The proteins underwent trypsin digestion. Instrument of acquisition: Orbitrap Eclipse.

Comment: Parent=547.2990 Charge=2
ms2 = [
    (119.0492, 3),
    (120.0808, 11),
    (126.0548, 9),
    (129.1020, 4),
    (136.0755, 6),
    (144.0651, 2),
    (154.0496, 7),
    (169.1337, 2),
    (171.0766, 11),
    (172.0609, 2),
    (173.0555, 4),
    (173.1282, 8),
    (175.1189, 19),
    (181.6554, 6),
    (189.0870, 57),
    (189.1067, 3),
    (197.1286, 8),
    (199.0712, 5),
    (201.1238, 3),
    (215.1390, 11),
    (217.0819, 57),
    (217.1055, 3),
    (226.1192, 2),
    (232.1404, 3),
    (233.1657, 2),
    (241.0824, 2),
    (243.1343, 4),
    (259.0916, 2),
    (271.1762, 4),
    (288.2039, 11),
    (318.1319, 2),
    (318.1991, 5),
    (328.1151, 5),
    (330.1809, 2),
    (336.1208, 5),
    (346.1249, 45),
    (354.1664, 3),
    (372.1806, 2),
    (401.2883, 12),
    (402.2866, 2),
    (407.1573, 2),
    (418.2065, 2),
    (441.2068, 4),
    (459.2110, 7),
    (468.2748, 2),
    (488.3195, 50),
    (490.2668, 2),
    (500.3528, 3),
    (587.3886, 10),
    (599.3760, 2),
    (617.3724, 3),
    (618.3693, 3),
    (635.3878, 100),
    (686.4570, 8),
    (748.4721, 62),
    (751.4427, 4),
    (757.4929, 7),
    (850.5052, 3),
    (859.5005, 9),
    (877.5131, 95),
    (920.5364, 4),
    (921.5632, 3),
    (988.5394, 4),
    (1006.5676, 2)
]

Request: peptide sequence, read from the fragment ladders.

The precursor, m/z 547.2990 with charge state 2+, has neutral mass 1092.583 Da.

y ions read from the C-terminal end; the starting point is water plus a proton (19.018):
y1 175.1189: +156.1011 = R
y2 288.2039: +113.0850 = L/I
y3 401.2883: +113.0844 = L/I
y4 488.3195: +87.0312 = S
y5 635.3878: +147.0683 = F
y6 748.4721: +113.0843 = L/I
y7 877.5131: +129.0410 = E
y8 1006.5676: +129.0545 = E
Going from the last y ion to the whole peptide (MH+): 87.02 = S

b ions: N-terminus first, starting mass one proton (1.007):
b2 217.0819: +216.0746 = a gap (could be D + T, or E + S, in either order)
b3 346.1249: +129.0430 = E
b4 459.2110: +113.0861 = L/I

So the match is SEELFSLLR, and its mass works out to 1092.582 Da. Telling L from I takes more than these masses.

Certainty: near certain
Annotated peaks: F immonium at 120.0808; internal SL-CO at 173.1282; y1 at 175.1189; a2 at 189.0870; b2-H2O at 199.0712; internal SL at 201.1238; internal EL-CO at 215.1390; b2 at 217.0819; internal EE-H2O at 241.0824; internal EL at 243.1343; internal EE at 259.0916; y2-NH3 at 271.1762; y2 at 288.2039; a3 at 318.1319; y5++ at 318.1991; b3-H2O at 328.1151; b3 at 346.1249; y3 at 401.2883; b4 at 459.2110; y4 at 488.3195; y5-H2O at 617.3724; y5 at 635.3878; y6 at 748.4721; y7-H2O at 859.5005; y7 at 877.5131; y8-H2O at 988.5394; y8 at 1006.5676